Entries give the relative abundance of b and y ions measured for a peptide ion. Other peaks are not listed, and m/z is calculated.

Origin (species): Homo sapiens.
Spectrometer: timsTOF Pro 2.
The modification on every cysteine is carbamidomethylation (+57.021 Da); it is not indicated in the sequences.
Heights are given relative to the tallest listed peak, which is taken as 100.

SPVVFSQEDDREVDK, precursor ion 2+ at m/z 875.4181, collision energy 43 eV
284.160	57	b3
530.297	49	b5
646.352	54	y5
761.379	28	y6
874.430	18	b8
876.406	100	y7
989.457	38	b9
1005.448	27	y8
1133.507	36	y9
1220.539	38	y10
1367.607	14	y11
1565.744	19	y13

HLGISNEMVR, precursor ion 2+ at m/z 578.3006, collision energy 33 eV
251.150	34	b2
308.172	43	b3
405.228	50	y3
421.256	43	b4
534.270	36	y4
622.331	31	b6
735.345	30	y6
751.373	18	b7
848.429	50	y7
882.414	13	b8
905.451	100	y8
1018.535	64	y9

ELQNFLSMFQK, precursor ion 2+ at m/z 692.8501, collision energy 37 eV
243.134	87	b2
371.193	73	b3
422.240	71	y3
640.312	46	y5
753.396	68	y6
900.465	71	y7
1014.508	100	y8
1142.566	77	y9

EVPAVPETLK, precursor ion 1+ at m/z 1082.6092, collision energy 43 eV
361.245	35	y3
397.208	33	b4
496.277	22	b5
587.340	100	y5
686.408	32	y6
854.498	25	y8
936.504	45	b9
953.567	19	y9

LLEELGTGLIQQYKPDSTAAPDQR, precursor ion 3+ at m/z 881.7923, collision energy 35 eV
227.175	59	b2
303.178	45	y2
356.218	22	b3
485.261	58	b4
529.249	53	y10^2+
586.294	34	y5
593.297	43	y11^2+
598.345	59	b5
655.366	42	b6
674.828	58	y12^2+
756.414	26	b7
793.943	63	b14^2+
802.887	71	y14^2+
915.971	71	y16^2+
926.519	23	b9
944.482	59	y17^2+
995.005	58	y18^2+
1023.516	100	y19^2+
1057.491	36	y10
1080.058	38	y20^2+
1144.579	30	y21^2+
1171.100	56	b22^2+
1185.586	43	y11
1209.101	35	y22^2+
1458.784	13	b13

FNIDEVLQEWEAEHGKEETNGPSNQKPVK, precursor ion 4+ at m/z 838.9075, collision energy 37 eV
262.119	88	b2
343.234	99	y3
375.203	52	b3
449.261	100	y8^2+
471.329	47	y4
490.230	70	b4
619.272	37	b5
713.430	14	y6
718.341	39	b6
806.918	58	y15^2+
875.448	13	y16^2+
897.515	43	y8
954.537	87	y9
975.487	32	y18^2+
1040.009	57	y19^2+
1068.580	16	y10
1088.526	29	b9
1261.599	29	y22^2+
1318.141	55	y23^2+
1489.710	37	y26^2+

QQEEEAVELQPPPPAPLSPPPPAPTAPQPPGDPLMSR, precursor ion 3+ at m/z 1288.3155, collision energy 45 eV
872.429	50	y8
943.400	85	b8
961.993	100	y19^2+
969.482	46	y9
1005.509	70	y20^2+
1056.484	64	b9
1110.578	76	y22^2+
1184.543	45	b10
1281.596	84	b11
1340.202	55	y27^2+

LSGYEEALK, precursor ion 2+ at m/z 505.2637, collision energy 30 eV
258.145	57	b3
260.197	33	y2
331.234	45	y3
460.277	66	y4
589.319	12	y5
752.383	23	y6
809.404	100	y7
896.436	92	y8